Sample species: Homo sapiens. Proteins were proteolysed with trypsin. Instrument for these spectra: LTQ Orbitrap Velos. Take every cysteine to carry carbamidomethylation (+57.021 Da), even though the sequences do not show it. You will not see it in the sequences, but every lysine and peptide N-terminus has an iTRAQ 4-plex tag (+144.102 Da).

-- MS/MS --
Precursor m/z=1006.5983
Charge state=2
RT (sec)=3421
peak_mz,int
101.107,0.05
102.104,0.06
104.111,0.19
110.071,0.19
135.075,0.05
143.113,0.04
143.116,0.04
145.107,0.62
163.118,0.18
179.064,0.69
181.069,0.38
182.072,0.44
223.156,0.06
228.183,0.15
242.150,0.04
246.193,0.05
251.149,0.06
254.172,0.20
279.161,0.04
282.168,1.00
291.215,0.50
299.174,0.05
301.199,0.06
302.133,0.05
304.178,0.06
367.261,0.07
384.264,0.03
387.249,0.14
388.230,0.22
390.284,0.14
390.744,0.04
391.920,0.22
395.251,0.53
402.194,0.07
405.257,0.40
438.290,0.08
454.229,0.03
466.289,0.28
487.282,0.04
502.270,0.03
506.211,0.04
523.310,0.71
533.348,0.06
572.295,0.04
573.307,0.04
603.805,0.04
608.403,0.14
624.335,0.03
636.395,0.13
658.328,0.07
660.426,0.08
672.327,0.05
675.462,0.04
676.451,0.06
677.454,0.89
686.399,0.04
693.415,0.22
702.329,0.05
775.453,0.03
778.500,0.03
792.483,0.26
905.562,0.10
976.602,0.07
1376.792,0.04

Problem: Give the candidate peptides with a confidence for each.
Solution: {"HLAGLGLTEAIDKNK": "99%"}

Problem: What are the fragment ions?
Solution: H immonium at 110.07, intact tag at 145.11, LAG internal at 242.15, a1 at 254.17, b1 at 282.17, y1 at 291.22, AGLG internal at 299.17, TEA internal at 302.13, a2 at 367.26, y2-18 at 387.25, y2-17 at 388.23, b2 at 395.25, y2 at 405.26, a3 at 438.29, b3 at 466.29, DKN internal at 502.27, b4 at 523.31, a5 at 608.40, b5 at 636.40, y3-17 at 660.43, y3 at 677.45, b6 at 693.42, y4-17 at 775.45, y4 at 792.48, y5 at 905.56, y6 at 976.60, y10 at 1376.79

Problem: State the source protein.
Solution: Serpin H1 (SERPINH1, P50454), residues 320 to 334.